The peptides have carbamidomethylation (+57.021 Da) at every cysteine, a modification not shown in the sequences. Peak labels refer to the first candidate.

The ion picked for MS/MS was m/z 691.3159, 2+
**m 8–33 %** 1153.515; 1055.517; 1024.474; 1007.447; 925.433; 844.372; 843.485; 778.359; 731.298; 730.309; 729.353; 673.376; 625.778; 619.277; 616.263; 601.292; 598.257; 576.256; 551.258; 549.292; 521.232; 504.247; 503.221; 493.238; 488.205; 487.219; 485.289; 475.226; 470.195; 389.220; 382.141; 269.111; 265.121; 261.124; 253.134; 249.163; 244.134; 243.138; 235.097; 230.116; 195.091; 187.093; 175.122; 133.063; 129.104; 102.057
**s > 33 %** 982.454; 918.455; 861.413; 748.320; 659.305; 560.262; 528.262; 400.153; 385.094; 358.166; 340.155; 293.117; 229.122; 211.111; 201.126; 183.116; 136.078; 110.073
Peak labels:
133.063	y1
261.124	y2
389.220	y3
504.247	y4
619.277	y5
748.320	y6
861.413	y7
1024.474	y8
1153.515	y9
229.122	b2
358.166	b3
521.232	b4
487.219	y4-NH3
730.309	y6-H2O
731.298	y6-NH3
1007.447	y8-NH3
211.111	b2-H2O
340.155	b3-H2O
503.221	b4-H2O
102.057	a1
201.126	a2
493.238	a4
243.138	int(IE)
244.134	int(DK)
265.121	int(EY-CO)
293.117	int(EY)
488.205	int(EDDK)
136.078	Imm-Y
Putative peptide: EVEYIEDDKQN [near certain]
PTMs: none
Chemical formula: C58H88N14O25
Precursor error: +9.2 ppm
Matched intensity: 50%
Bonds covered: 9 of 10
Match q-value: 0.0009
Protein: Small ribosomal subunit protein uS8 (rpsH, A0A1D2LJB2)
Protein positions: 48-58
Taxon: Brochothrix thermosphacta
Peptide ends: one end was not made by the enzyme
Residues whose order the peaks leave open: E1-V2

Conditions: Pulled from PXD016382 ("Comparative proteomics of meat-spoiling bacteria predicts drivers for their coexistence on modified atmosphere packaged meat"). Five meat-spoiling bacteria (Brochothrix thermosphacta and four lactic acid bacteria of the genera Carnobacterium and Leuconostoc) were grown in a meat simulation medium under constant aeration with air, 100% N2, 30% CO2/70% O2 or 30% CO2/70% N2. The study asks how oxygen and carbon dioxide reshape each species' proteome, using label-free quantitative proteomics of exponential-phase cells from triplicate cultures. Experimental condition: material: bacterial cells; medium: meat simulation medium; time: exponential growth phase. The digesting enzyme was trypsin. The instrument in this experiment was Q Exactive HF-X; ions were fragmented by HCD.